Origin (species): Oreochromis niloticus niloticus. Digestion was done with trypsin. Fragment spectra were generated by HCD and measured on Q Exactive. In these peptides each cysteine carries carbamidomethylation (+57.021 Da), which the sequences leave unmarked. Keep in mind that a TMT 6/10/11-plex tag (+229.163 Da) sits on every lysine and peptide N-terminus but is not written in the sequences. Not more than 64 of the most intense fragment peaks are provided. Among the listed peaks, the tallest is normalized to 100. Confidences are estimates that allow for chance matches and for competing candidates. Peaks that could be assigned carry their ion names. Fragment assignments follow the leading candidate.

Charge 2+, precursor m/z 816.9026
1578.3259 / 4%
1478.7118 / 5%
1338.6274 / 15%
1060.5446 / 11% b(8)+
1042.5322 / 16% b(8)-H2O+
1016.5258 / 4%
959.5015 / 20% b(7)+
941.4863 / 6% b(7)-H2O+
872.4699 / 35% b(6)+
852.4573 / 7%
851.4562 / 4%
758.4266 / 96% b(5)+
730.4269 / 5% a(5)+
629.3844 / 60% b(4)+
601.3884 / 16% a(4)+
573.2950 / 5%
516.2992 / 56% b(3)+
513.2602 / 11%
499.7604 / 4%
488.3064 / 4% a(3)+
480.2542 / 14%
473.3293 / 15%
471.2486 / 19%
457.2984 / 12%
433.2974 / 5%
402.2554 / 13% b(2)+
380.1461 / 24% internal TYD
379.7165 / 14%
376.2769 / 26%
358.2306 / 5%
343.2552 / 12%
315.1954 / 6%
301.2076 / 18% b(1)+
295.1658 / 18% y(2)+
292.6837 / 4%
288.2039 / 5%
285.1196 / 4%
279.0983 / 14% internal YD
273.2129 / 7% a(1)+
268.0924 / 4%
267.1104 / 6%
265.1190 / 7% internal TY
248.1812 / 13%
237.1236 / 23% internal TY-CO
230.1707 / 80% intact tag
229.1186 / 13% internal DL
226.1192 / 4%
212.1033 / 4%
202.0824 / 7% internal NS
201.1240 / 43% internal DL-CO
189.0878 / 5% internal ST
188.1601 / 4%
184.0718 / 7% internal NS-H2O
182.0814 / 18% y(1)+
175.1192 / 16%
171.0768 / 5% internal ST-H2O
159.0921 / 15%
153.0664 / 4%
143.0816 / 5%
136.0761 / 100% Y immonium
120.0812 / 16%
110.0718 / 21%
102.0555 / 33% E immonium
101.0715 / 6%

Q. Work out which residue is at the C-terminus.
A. Residue: tyrosine (Y).

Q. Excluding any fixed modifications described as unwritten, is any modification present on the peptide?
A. No, there is none to report.

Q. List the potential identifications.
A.
1. ATNLENSTYDLY	near certain

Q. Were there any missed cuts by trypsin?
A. No missed sites.

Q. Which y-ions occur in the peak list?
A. y1 and y2.

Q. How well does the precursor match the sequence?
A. Compared with the calculated m/z (816.9014), the error amounts to +1.5 ppm.